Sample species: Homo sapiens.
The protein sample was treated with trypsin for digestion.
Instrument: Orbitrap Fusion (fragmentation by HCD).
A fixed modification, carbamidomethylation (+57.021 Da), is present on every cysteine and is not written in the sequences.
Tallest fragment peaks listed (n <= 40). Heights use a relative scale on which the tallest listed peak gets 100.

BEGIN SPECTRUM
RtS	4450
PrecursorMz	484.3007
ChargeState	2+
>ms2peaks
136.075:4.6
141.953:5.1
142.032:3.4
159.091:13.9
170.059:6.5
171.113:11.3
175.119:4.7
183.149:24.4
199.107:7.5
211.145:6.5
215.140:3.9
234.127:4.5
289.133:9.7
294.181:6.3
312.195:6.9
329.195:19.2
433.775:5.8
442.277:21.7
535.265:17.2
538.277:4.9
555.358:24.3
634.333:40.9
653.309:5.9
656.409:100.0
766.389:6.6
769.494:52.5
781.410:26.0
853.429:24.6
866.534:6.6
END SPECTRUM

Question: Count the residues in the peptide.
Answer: It has 9 residues.

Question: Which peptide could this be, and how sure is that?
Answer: TPITLLGPR 0.99

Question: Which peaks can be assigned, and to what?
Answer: 656.41 [y6], 769.49 [y7], 183.15 [internal-PI-CO], 555.36 [y5], 442.28 [y4], 329.20 [y3], 171.11 [a2], 199.11 [b2], 312.20 [b3], 866.53 [y8], 211.15 [internal-PI], 294.18 [b3-H2O], 433.78 [y8^2], 175.12 [y1], 215.14 [internal-IT]

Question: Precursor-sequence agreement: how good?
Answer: The calculated m/z is 484.3004, so the error is +0.7 ppm.